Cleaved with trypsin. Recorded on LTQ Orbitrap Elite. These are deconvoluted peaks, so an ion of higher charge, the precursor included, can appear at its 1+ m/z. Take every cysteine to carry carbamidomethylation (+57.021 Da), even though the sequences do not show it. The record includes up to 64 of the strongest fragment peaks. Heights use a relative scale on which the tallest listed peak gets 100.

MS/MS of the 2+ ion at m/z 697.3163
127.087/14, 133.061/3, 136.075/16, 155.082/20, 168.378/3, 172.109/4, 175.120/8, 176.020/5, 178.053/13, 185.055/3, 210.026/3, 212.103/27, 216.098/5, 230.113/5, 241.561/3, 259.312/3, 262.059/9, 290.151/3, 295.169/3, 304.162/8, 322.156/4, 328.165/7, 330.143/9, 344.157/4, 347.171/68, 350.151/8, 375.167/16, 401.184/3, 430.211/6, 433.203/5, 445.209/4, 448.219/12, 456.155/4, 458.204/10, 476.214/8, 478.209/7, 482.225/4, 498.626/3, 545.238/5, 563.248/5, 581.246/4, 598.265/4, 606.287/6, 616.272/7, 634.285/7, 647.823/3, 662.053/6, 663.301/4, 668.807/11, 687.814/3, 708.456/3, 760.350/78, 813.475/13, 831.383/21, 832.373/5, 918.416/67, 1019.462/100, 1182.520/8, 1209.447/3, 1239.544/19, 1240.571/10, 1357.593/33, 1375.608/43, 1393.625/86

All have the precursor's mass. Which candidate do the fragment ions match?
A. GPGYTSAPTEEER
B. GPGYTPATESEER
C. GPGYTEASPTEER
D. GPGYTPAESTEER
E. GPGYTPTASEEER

GPGYTSAPTEEER (A).

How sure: 99%
Assignments: 1019.462 (y9) | 1393.625 (precursor) | 760.350 (y6) | 347.171 (a4) | 918.416 (y8) | 212.103 (b3) | 831.383 (y7) | 155.082 (b2) | 1239.544 (y11) | 375.167 (b4) | 136.075 (immonium Y) | 127.087 (a2) | 448.219 (a5) | 668.807 (y12++) | 458.204 (b5-H2O) | 304.162 (y2) | 175.120 (y1) | 1182.520 (y10) | 476.214 (b5) | 634.285 (b7) | 616.272 (b7-H2O) | 606.287 (a7) | 545.238 (b6-H2O) | 563.248 (b6) | 832.373 (b9) | 433.203 (y3) | 663.301 (y5)